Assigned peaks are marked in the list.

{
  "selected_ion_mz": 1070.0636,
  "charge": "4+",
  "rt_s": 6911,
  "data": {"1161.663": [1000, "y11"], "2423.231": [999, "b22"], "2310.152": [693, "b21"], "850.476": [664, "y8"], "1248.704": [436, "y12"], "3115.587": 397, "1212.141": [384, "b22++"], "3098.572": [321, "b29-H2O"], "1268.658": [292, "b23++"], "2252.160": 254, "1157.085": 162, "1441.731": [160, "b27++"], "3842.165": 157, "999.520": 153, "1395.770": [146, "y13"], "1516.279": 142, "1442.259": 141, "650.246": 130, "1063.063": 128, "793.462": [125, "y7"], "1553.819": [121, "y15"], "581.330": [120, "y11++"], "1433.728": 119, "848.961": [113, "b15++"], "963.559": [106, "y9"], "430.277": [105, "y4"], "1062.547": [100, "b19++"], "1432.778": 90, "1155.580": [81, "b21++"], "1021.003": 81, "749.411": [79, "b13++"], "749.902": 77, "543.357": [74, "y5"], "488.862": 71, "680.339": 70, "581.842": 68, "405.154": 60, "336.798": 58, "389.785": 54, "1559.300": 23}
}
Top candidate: GVLRNELPVRFTDAQGNQQEGIITSGTFSPTLGYSIALAR
Assignment confidence: strong
Theoretical neutral mass: 4276.2240 Da | Precursor error: +0.3 ppm | Matched intensity: 72%

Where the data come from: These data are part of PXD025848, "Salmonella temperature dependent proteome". The sample was taken from Salmonella enterica subsp. enterica serovar Typhimurium str. 14028S. Recorded for this sample: strain: 14028s (NCTC 12023); genotype: wild type; material: whole cell lysate; treatment: growth temperature 20 °C; medium: LB medium. Enzyme: trypsin. Mass spectrometer used: Q Exactive.